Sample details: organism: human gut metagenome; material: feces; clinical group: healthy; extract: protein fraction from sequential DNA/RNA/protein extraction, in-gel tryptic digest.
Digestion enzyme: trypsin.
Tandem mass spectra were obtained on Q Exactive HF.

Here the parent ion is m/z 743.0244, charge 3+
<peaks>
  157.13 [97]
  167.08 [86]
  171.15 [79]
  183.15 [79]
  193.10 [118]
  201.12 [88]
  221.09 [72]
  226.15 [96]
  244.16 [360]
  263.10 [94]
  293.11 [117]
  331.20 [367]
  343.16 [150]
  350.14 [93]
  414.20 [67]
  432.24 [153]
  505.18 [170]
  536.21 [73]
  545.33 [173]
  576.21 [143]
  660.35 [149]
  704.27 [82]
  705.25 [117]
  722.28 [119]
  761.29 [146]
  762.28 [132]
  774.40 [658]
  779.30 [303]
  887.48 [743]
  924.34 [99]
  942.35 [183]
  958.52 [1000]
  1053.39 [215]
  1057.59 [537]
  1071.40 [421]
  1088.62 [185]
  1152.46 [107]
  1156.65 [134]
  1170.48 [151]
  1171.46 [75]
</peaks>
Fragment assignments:
244.16  y2
331.20  y3
432.24  y4
545.33  y5
660.35  y6
774.40  y7
887.48  y8
958.52  y9
1057.59  y10
1156.65  y11
722.28  b6
779.30  b7
1071.40  b9
1170.48  b10
226.15  y2-H2O
505.18  b4-NH3
576.21  b5-NH3
704.27  b6-H2O
705.25  b6-NH3
761.29  b7-H2O
762.28  b7-NH3
924.34  b8-H2O
1053.39  b9-H2O
1152.46  b10-H2O
193.10  int. GY-CO
221.09  int. GY
263.10  int. FD
293.11  int. YE
343.16  int. IND
350.14  int. EGY
414.20  int. AIND
Best candidate: QMFDAEGYEVVAINDLTSPK
How sure: confident
Close rivals: none close
Mods: none; Monoisotopic mass: 2226.0515 Da; Precursor mass error: -0.0 ppm; Backbone bonds with an ion: 12 of 19; Order not shown by the fragments: Q1-E6, Y8-E9, P19-K20